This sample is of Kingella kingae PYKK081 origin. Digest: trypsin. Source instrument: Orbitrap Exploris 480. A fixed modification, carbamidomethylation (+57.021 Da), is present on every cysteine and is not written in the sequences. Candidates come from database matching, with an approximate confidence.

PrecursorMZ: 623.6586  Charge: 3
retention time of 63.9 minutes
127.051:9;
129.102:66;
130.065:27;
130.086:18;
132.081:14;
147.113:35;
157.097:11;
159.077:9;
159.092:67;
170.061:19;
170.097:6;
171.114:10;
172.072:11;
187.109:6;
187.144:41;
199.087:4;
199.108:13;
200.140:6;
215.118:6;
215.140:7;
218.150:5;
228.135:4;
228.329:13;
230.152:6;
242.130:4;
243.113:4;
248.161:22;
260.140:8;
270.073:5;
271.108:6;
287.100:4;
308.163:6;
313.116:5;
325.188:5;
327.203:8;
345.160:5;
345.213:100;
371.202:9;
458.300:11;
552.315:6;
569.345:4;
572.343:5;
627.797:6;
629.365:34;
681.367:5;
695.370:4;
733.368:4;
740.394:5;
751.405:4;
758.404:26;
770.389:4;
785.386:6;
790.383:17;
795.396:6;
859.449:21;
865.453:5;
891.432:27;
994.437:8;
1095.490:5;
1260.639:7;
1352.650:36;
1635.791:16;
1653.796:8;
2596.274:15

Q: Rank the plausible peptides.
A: NPINLQANITGNTFHSK (confidence 0.99)

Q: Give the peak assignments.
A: {"y1": 147.113, "y3": 371.202, "y6": 733.368, "y7": 790.383, "y8": 891.432, "b3": 325.188, "b5": 552.315, "b7": 751.405, "b8": 865.453, "y1-H2O": 129.102, "y1-NH3": 130.086, "b3-NH3": 308.163}

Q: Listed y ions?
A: y1, y3, y6, y7 and y8.